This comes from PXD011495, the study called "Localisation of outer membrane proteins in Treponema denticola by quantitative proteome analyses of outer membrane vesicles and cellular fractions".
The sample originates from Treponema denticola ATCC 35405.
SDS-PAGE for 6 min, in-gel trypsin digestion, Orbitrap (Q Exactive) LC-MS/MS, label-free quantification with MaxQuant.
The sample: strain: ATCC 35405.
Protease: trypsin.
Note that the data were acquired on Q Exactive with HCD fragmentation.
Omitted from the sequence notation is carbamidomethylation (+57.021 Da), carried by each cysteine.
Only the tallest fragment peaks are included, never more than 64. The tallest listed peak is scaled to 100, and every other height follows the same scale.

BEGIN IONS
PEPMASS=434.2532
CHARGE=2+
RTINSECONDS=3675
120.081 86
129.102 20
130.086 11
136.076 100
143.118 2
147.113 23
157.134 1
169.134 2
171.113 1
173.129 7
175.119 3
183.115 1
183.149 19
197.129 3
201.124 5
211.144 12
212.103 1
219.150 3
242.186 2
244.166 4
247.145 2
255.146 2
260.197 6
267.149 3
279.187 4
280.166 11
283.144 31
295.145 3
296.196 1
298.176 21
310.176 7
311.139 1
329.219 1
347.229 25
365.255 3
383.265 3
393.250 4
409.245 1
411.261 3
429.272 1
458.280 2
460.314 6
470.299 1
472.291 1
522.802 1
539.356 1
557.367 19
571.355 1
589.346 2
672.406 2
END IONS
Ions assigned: {"120.081": "imm(F)", "129.102": "y1-H2O", "130.086": "y1-NH3", "136.076": "imm(Y)", "147.113": "y1", "173.129": "internal IS-CO", "183.115": "internal IS-H2O", "183.149": "internal PI-CO", "201.124": "internal IS", "211.144": "internal PI", "242.186": "y2-H2O", "260.197": "y2", "279.187": "y5 2+", "280.166": "internal PIS-H2O", "283.144": "a2", "298.176": "internal PIS", "311.139": "b2", "329.219": "y3-H2O", "347.229": "y3", "411.261": "internal PISL", "460.314": "y4", "539.356": "y5-H2O", "557.367": "y5"}
Interpretation: FYPISLK 99%
Mods: none | Theoretical neutral mass: 866.4902 Da | Intensity explained: 87% | Protein's organism: Treponema denticola